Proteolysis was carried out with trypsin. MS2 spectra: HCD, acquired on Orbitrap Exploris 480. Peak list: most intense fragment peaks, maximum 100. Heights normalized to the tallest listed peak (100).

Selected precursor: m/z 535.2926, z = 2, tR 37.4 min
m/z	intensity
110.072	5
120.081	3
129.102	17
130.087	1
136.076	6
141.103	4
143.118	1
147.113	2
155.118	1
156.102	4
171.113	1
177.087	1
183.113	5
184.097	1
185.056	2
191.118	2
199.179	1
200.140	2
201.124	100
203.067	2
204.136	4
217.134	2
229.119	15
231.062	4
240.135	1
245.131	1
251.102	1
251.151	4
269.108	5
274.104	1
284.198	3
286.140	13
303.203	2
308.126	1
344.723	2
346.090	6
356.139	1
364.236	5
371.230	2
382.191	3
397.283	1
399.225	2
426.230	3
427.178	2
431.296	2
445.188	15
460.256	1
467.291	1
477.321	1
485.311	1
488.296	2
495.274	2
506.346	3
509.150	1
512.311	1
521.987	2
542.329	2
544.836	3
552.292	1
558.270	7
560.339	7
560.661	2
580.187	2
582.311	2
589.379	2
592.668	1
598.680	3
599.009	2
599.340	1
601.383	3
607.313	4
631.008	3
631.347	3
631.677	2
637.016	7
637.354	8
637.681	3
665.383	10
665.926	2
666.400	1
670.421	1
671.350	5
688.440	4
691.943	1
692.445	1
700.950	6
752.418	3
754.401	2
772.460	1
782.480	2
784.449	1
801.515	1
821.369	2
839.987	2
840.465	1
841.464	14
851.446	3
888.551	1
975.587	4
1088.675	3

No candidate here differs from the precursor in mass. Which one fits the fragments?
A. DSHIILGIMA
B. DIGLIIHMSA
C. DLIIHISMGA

The answer is B. The matched b and y ions number 1 for A, 11 for B and 2 for C.

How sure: 99%
Labelled peaks:
a2	201.124
y4	445.188
b2	229.119
y8	841.464
b3	286.140
y5	558.270
internal HM	269.108
Imm-H	110.072
internal IIH	364.236
y6	671.350
internal IH	251.151
internal IGL	284.198
internal IHM	382.191
b4	399.225
internal IIHM	495.274
a4	371.230
y4-H2O	427.178
internal IG	171.113
internal HMS	356.139
internal IG-CO	143.118
y7	784.449
y2	177.087
internal IGLI	397.283
y3	308.126
internal LIIH	477.321
b5	512.311